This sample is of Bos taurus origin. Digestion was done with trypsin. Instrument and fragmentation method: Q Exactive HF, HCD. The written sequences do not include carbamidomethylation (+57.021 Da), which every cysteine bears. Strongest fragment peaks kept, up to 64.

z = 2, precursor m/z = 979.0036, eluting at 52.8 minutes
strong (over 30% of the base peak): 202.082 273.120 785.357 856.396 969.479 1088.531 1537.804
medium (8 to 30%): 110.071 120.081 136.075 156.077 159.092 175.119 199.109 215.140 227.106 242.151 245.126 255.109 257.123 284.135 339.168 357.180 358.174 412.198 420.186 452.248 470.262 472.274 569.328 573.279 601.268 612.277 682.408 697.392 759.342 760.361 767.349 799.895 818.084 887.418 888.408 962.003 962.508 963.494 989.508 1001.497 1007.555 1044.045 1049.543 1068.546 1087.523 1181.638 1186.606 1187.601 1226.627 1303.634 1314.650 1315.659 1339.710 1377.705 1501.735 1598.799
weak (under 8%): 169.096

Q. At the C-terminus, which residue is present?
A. Histidine, H.

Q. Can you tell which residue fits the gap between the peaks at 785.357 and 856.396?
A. The two peaks differ by 71.039; this matches alanine (A), residue mass 71.037.

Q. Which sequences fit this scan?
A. NSAFPTGTIVLAPSGWTTH, probability 99%

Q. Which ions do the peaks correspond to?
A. 110.071 imm H, 120.081 imm F, 156.077 y1, 159.092 imm W, 169.096 internal AP, 199.109 internal PT, 202.082 b2, 215.140 internal TI, 245.126 a3, 255.109 b3-H2O, 257.123 y2, 273.120 b3, 357.180 internal PTGT, 358.174 y3, 420.186 b4, 470.262 internal PTGTI, 569.328 internal PTGTIV, 601.268 y5, 759.342 b8-NH3, 767.349 y7-H2O, 785.357 y7, 856.396 y8, 969.479 y9, 1068.546 y10, 1181.638 y11, 1339.710 y13, 1537.804 y15

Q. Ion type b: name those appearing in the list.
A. b2, b3 and b4.